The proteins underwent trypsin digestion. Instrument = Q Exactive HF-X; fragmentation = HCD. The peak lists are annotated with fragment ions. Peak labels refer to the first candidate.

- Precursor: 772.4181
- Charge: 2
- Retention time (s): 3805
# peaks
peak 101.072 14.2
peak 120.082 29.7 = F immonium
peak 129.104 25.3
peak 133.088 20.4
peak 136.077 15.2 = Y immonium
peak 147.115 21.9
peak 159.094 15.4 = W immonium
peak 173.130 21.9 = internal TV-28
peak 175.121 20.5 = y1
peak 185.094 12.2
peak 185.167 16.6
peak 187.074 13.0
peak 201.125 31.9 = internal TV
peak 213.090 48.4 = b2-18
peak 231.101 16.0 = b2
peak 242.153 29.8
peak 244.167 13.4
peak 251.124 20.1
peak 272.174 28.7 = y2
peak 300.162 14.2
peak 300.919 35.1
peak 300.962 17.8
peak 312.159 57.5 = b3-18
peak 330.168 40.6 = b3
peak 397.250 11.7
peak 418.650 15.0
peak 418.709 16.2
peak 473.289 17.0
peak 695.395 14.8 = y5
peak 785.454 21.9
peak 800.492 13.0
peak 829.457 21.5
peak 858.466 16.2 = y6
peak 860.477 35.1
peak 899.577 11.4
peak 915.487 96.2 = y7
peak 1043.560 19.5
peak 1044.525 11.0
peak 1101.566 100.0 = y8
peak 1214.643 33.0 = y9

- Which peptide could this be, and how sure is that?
  * ETVIWGYFLYPR - 0.90

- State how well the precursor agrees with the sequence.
  Theoretical m/z = 772.4008, thus error = +22.4 ppm.

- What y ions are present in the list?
  y1, y2, y5, y6, y7, y8 and y9.